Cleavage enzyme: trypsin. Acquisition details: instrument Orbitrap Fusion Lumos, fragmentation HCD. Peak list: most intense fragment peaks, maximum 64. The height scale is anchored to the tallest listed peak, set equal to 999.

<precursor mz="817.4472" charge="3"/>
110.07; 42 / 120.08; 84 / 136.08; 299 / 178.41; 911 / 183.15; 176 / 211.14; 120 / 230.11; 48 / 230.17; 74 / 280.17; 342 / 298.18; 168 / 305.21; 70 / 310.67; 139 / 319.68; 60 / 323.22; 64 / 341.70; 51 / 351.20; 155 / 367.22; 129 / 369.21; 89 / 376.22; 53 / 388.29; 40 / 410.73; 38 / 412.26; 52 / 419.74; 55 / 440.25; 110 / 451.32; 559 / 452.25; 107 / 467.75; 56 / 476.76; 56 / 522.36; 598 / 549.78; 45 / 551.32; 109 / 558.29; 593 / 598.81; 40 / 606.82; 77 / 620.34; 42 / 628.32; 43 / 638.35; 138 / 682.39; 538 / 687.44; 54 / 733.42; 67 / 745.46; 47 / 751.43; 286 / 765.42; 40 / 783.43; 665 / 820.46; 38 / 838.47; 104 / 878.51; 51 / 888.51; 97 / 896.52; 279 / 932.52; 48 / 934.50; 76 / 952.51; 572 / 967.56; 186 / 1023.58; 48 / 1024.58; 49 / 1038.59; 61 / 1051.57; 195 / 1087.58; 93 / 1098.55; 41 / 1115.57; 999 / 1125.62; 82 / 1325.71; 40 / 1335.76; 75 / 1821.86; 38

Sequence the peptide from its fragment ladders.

Precursor at m/z 817.4472 and 3+, hence neutral mass 2449.320 Da.

y series, C-terminal end first, starting from the mass of water plus a proton (19.018):
y1 451.32: +432.30 = K(+304.21)
y2 522.36: +71.04 = A
y3 682.39: +160.03 = C(+57.02)
y4 783.43: +101.04 = T
y5 896.52: +113.09 = L/I
y6 967.56: +71.04 = A
y7 1038.59: +71.03 = A
y8 1125.62: +87.03 = S
y10 1335.76: +210.14 = a gap that could be L/I + P
End of the y ladder to MH+: 1114.57 = a stretch of undetermined residues

Reading from the N-terminal end, the b series starts at a proton (1.007):
b1 452.25: +451.24 = M(+15.99) with the terminal +304.21
b2 551.32: +99.07 = V
b3 638.35: +87.03 = S
b4 751.43: +113.08 = L/I
b5 838.47: +87.04 = S
b6 952.51: +114.04 = N
b7 1115.57: +163.06 = Y
b9 1325.71: +210.14 = a gap that could be L/I + P

Result: [TMTpro]-M[Oxidation]VSLSNY(210.14 Da)SAALTC[Carbamidomethyl]AK[TMTpro], incomplete where a mass is shown. L stands for leucine or isoleucine, which have the same mass.

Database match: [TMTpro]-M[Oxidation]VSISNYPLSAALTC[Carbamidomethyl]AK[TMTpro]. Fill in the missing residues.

PL weighs 210.137, for the gap of 210.14.
Its calculated mass is 2449.321 Da, and the precursor gives 2449.320.

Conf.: 0.99
Marked peaks: Y immonium = 136.08, internal PL-CO = 183.15, internal PL = 211.14, internal SAA = 230.11, internal PLS-H2O = 280.17, internal PLS = 298.18, intact tag = 305.21, y3(2+) = 341.70, internal PLSA = 369.21, y5-NH3(2+) = 440.25, y1 = 451.32, b1 = 452.25, y2 = 522.36, b2 = 551.32, b3-H2O = 620.34, b3 = 638.35, y3 = 682.39, b4-CH4SO = 687.44, b4-H2O = 733.42, b4 = 751.43, y4-H2O = 765.42, y4 = 783.43, b5-H2O = 820.46, b5 = 838.47, y5-H2O = 878.51, b6-CH4SO = 888.51, y5 = 896.52, b6-H2O = 934.50, b6 = 952.51, y6 = 967.56, y7 = 1038.59, b7-CH4SO = 1051.57, a7 = 1087.58, b7-NH3 = 1098.55, b7 = 1115.57, y8 = 1125.62, b9 = 1325.71, y10 = 1335.76